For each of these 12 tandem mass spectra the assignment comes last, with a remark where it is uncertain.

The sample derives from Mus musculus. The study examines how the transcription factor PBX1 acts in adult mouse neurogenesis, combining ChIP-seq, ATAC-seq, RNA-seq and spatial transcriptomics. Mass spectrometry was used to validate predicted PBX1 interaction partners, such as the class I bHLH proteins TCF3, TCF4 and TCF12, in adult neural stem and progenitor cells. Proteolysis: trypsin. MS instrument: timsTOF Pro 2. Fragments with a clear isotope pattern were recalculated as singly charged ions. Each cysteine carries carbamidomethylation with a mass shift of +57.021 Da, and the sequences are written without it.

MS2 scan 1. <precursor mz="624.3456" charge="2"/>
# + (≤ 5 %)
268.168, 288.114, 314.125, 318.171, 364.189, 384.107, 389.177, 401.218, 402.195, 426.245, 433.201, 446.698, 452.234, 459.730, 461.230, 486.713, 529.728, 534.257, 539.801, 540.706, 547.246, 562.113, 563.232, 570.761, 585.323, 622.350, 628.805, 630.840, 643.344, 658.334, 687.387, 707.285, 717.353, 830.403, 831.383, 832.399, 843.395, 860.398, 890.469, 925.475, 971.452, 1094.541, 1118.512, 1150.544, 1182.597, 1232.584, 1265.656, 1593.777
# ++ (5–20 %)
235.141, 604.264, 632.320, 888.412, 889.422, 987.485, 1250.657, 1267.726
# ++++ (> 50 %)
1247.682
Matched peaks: nothing assigned
Rank 1: no confident match
Observed mass: 1246.677 Da

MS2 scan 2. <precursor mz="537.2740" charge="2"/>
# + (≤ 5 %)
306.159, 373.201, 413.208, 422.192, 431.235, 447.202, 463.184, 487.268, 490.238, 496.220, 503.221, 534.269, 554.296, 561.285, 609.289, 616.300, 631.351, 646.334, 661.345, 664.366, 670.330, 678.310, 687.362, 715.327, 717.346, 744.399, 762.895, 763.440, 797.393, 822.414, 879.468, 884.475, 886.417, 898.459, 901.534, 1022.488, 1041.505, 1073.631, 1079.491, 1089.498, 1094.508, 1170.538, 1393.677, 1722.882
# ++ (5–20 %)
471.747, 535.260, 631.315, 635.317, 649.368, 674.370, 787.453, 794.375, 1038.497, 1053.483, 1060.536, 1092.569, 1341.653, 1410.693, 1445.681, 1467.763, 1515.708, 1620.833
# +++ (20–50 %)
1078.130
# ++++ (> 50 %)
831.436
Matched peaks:
ion	m/z
y2	306.159
y4	534.269
y5	635.317
y7	831.436
y6-NH3	717.346
y8-NH3 2+	471.747
Rank 1: NQPVTLDMR [low]
Observed mass: 1072.533 Da

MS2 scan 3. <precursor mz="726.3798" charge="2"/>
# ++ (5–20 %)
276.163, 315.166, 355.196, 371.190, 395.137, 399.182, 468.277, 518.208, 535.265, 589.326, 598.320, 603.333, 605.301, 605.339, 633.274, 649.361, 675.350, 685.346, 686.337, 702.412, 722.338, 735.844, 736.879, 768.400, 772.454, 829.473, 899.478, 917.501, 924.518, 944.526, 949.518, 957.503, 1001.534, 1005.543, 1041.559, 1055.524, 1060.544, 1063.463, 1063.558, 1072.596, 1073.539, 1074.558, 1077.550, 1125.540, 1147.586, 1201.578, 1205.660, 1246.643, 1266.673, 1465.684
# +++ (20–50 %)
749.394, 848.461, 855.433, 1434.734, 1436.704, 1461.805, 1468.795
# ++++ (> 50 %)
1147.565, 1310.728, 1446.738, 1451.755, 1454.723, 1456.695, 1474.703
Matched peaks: nothing assigned
Rank 1: no reliable match
Observed mass: 1450.745 Da

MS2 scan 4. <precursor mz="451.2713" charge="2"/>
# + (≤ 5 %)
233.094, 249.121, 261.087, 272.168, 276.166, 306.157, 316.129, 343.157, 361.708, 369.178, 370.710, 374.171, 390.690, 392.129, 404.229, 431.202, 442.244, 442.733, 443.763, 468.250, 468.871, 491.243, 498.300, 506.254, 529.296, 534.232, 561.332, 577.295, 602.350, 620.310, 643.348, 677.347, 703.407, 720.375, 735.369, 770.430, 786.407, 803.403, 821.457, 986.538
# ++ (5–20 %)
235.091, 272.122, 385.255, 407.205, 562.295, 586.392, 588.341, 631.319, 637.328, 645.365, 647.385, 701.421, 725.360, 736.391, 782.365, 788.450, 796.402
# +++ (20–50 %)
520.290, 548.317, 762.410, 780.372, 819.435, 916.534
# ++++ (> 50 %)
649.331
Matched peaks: nothing assigned
Rank 1: unassigned
Observed mass: 900.528 Da

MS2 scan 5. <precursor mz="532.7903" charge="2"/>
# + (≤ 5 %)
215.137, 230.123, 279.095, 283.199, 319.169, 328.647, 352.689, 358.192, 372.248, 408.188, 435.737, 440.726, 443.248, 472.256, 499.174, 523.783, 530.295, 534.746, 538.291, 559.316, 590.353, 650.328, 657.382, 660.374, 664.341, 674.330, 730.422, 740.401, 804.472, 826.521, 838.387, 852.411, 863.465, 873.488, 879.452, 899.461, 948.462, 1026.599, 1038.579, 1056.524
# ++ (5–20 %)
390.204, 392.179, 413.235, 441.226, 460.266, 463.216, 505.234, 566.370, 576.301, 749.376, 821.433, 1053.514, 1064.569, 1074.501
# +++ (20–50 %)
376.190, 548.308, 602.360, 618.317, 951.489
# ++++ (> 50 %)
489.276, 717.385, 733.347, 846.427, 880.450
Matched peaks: nothing assigned
Rank 1: unidentified
Observed mass: 1063.566 Da

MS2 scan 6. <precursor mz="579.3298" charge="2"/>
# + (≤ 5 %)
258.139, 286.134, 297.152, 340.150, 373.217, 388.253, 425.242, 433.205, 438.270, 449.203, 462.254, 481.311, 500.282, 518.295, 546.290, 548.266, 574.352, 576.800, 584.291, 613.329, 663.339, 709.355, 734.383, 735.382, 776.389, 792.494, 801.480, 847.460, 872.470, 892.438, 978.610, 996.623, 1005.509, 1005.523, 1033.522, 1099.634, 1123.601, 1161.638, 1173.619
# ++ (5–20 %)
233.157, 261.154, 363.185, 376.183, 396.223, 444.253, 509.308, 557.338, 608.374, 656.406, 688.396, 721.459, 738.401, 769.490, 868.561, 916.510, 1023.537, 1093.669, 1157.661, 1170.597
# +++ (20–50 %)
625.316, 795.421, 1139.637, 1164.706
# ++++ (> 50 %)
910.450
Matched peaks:
ion	m/z
y3	388.253
y5	574.352
y6	688.396
y7	801.480
y8	916.510
y5-NH3	557.338
b3-NH3	340.150
Rank 1: QIDLNSVLQK [moderate]; or LQDLQTALQK [very low]
The fragments do not clearly separate these candidates.
Observed mass: 1156.645 Da

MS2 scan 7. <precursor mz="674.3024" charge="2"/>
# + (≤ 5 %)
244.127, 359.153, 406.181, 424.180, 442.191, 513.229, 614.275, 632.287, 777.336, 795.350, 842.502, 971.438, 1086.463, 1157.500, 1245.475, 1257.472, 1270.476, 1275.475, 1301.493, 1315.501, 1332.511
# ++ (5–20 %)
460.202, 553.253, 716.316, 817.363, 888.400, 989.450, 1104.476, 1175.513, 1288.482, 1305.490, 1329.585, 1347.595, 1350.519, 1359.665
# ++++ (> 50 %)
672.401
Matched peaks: nothing assigned
Rank 1: unidentified
Observed mass: 1346.590 Da

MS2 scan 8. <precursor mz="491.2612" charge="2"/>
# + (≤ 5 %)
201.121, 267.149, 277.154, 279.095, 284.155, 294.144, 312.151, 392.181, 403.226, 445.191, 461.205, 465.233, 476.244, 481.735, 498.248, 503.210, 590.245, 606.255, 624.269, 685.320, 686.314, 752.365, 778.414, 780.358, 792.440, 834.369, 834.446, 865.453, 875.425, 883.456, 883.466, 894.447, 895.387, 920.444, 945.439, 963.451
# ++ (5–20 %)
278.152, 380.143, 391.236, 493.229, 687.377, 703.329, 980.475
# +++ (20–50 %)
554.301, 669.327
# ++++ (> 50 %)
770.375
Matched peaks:
ion	m/z
y3	403.226
y6	687.377
y7	834.446
a2	267.149
Rank 1: FFGNILDR [low]
Observed mass: 980.508 Da

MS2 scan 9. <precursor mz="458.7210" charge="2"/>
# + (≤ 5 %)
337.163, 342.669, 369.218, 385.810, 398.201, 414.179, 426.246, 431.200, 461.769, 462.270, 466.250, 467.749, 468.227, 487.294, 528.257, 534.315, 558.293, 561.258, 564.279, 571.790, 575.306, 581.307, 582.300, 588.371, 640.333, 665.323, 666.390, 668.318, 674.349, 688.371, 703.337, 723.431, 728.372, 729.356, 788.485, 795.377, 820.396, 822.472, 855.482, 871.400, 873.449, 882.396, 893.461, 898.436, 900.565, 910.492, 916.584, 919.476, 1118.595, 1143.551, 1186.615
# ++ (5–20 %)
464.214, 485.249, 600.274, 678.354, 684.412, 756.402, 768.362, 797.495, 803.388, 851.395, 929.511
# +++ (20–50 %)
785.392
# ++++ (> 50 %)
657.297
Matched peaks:
ion	m/z
y3	485.249
y4	600.274
y5	657.297
y6	785.392
y3-NH3	468.227
y6-NH3	768.362
b4-H2O	414.179
internal KGDY	464.214
Rank 1: MKGDYFR [moderate]
Observed mass: 915.427 Da

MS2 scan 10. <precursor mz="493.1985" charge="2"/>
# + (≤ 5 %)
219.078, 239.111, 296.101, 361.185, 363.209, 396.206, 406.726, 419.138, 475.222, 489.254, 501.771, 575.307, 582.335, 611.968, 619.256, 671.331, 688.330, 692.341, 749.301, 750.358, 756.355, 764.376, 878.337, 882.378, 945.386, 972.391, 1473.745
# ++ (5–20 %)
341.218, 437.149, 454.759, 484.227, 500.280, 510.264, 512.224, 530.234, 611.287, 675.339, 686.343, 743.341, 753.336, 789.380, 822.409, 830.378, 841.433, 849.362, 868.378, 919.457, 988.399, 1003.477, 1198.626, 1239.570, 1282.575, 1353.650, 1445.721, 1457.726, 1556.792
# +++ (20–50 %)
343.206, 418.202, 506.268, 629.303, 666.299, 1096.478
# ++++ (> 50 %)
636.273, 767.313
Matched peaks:
ion	m/z
y3	361.185
y4	418.202
y6	636.273
y7	767.313
b2	219.078
b4	437.149
y7-H2O	749.301
b4-H2O	419.138
Rank 1: SMMSMGADR [high]
Mods: none | Error: -0.3 ppm | Observed mass: 984.382 Da

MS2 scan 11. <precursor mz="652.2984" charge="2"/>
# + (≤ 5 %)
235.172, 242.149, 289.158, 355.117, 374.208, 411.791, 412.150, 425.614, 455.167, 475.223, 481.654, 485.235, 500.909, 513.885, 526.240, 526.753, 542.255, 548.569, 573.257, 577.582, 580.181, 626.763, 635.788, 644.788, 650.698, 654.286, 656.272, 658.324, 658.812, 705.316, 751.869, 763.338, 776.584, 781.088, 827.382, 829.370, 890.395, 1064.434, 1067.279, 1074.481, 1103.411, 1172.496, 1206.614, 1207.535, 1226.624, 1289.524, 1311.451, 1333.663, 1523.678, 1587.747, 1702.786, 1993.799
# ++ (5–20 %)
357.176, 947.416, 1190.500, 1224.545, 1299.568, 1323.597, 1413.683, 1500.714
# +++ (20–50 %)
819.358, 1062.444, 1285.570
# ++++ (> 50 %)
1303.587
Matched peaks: nothing assigned
Rank 1: unassigned
Observed mass: 1302.582 Da

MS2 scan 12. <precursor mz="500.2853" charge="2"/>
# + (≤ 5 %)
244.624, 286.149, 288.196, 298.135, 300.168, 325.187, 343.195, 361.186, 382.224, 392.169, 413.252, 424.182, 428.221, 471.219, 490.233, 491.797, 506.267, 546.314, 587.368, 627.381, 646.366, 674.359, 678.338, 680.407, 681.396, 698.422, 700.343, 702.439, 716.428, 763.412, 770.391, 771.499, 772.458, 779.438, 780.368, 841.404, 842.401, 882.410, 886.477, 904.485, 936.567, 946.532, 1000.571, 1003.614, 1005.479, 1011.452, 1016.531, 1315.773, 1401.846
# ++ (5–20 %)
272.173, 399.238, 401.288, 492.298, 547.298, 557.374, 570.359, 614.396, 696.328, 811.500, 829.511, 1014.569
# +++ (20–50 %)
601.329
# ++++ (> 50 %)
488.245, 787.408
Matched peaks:
ion	m/z
y4	488.245
y4 2+	244.624
y5	601.329
y6	787.408
y7	886.477
b3	399.238
y2-H2O	286.149
y4-NH3	471.219
internal WI-CO	272.173
internal WI	300.168
Rank 1: LVWIPSER [high]
Mods: none | Error: +1.1 ppm | Observed mass: 998.556 Da